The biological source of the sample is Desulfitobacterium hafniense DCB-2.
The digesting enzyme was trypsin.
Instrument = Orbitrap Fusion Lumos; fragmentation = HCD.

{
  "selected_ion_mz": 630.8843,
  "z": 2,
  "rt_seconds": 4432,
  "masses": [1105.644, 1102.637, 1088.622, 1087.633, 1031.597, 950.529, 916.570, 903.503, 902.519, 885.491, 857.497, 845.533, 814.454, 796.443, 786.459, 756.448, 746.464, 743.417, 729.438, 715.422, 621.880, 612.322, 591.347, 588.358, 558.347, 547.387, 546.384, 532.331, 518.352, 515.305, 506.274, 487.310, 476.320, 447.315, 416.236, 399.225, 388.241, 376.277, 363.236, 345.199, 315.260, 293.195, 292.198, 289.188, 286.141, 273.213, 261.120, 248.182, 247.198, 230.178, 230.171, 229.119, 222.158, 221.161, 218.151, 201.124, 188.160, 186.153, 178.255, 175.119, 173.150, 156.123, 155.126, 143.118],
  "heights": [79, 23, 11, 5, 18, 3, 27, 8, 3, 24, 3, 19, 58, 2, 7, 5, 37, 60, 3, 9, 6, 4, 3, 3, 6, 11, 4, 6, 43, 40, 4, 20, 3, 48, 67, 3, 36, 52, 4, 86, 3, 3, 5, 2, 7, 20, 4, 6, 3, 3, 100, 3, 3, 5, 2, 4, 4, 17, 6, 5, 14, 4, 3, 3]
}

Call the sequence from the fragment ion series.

Precursor record: m/z 630.8843 | charge 2+ | neutral mass 1259.754 Da.

y ladder as read from the C-terminus, with water plus a proton (19.018) as the base:
y1 376.277: +357.259 = K(+229.16)
y2 447.315: +71.038 = A
y3 518.352: +71.037 = A
y5 746.464: +228.112 = a gap that may be D + L/I, or E + V, or M + P (this step gives no order)
y6 845.533: +99.069 = V
y7 916.570: +71.037 = A
Mass difference, last y ion to MH+: 344.19 = D with the terminal +229.16

b-ion series, N-terminus onward, starting at 1.007 (a proton):
b1 345.199: +344.192 = D with the terminal +229.16
b2 416.236: +71.037 = A
b3 515.305: +99.069 = V
b5 743.417: +228.112 = a gap that may be D + L/I, or E + V, or M + P (this step gives no order)
b6 814.454: +71.037 = A
b7 885.491: +71.037 = A
From: last b ion; to: whole peptide (MH+ - H2O); difference: 357.26 = K(+229.16)

That gives (tmt)-DAV{228.112}AAK(tmt); these steps do not settle the rest.

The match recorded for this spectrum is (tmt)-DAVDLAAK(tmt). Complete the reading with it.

228.112 = DL (calculated 228.111)
Peptide mass: 1259.749 Da (calculated).

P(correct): 99%
Fragment matches:
376.28: y1
447.32: y2
518.35: y3
746.46: y5
845.53: y6
916.57: y7
345.20: b1
416.24: b2
515.31: b3
743.42: b5
814.45: b6
885.49: b7
729.44: y5-NH3
612.32: b4-H2O
796.44: b6-H2O
388.24: a2
487.31: a3
715.42: a5
786.46: a6
857.50: a7
621.88: p-H2O²⁺
201.12: int DL-CO
229.12: int DL
286.14: int AVD
399.23: int AVDL
230.17: whole tag